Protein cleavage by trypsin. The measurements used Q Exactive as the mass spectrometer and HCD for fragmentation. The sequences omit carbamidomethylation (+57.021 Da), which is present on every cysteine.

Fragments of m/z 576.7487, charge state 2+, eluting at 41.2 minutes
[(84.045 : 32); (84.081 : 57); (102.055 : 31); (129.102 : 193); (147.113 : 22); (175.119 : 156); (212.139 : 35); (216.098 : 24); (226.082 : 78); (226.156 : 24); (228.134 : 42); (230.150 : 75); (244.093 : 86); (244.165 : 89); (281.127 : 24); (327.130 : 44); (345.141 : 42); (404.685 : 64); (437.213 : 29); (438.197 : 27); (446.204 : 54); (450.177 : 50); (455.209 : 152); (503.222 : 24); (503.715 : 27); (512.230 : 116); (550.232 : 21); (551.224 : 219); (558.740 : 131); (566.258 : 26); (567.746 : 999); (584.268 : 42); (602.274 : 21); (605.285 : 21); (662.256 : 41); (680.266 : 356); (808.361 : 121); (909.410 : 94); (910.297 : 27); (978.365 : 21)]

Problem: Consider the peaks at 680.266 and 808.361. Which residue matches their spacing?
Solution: For a gap of 128.095, the match is lysine (K), with residue mass 128.095.

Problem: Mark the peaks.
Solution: 84.045 Imm-E-H2O, 84.081 Imm-K-NH3, 102.055 a1+, 175.119 y1+, 212.139 int. TK-H2O, 216.098 a2+, 226.082 b2-H2O+, 230.150 int. TK, 244.093 b2+, 327.130 b3-H2O+, 345.141 b3+, 404.685 y6++, 446.204 y7-H2O++, 450.177 y3+, 455.209 y7++, 503.222 y8-H2O++, 503.715 y8-NH3++, 512.230 y8++, 551.224 y4+, 567.746 parent-H2O++, 584.268 b5-H2O+, 602.274 b5+, 662.256 y5-H2O+, 680.266 y5+, 808.361 y6+, 909.410 y7+

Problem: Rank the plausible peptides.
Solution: ENTKETCDR (confidence 0.90)

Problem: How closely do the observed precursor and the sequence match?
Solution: theoretical_mz=576.7511; error=-4.2 ppm.

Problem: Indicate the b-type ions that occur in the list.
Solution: b2, b3 and b5.